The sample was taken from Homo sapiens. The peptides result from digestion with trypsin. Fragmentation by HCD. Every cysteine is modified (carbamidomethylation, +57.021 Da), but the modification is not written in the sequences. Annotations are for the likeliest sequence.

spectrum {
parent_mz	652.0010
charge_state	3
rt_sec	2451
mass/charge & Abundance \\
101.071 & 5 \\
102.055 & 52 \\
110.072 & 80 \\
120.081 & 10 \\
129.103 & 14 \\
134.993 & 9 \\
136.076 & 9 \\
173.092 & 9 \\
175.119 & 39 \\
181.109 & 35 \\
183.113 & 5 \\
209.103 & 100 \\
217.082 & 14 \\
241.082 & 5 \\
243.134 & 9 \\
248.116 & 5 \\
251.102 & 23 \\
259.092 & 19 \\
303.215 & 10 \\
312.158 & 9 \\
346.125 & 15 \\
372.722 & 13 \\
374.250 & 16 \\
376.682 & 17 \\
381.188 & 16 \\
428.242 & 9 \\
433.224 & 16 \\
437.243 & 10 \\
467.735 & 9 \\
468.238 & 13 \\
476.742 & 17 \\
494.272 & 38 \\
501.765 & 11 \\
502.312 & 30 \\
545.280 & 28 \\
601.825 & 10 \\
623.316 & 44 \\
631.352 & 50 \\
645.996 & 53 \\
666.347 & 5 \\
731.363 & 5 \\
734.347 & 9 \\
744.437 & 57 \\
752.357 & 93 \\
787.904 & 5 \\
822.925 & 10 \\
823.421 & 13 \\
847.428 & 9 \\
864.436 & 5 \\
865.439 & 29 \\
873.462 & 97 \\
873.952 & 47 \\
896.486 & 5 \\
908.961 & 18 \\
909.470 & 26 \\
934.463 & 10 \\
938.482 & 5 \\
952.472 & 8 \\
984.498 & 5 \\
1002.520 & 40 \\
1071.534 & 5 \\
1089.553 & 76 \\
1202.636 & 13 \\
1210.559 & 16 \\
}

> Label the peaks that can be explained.
175.119 [y1 +R]; 303.215 [y2 +K]; 374.250 [y3 +A]; 502.312 [y4 +Q]; 631.352 [y5 +E]; 744.437 [y6 +L]; 372.722 [y6^2+]; 437.243 [y7^2+ +Q(+0.98)]; 1002.520 [y8 +E]; 501.765 [y8^2+]; 1089.553 [y9 +S]; 545.280 [y9^2+]; 1202.636 [y10 +L]; 601.825 [y10^2+]; 666.347 [y11^2+ +E]; 822.925 [y14^2+ +ALE]; 908.961 [y16^2+ +AT]; 209.103 [b2 +HA]; 381.188 [b4 +TA]; 494.272 [b5 +L]; 623.316 [b6 +E]; 312.158 [b6^2+]; 752.357 [b7 +E]; 376.682 [b7^2+]; 865.439 [b8 +L]; 433.224 [b8^2+]; 952.472 [b9 +S]; 476.742 [b9^2+]; 1210.559 [b11 +EQ(+0.98)]; 428.242 [y7-18^2+]; 1071.534 [y9-18]; 864.436 [y15-18^2+]; 734.347 [b7-18]; 847.428 [b8-18]; 934.463 [b9-18]; 467.735 [b9-18^2+]; 181.109 [a2]; 645.996 [prec-18^3+]; 173.092 [int. AT]; 217.082 [int. SE]; 241.082 [int. EE-18]; 243.134 [int. LE]; 259.092 [int. EE]; 346.125 [int. SEQ(+0.98)]; 101.071 [immonium Q]; 102.055 [immonium E]; 110.072 [immonium H]; 823.421 [y14^2+ 13C]; 909.470 [y16^2+ 13C]

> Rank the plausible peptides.
- HATALEELSEQ(+0.98)LEQAKR: 99%

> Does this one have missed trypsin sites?
Uncut after K16; total 1.

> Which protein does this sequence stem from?
Myosin-10 (MYH10, P35580), residues 1201 to 1217.

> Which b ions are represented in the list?
b2, b4, b5, b6, b7, b8, b9 and b11.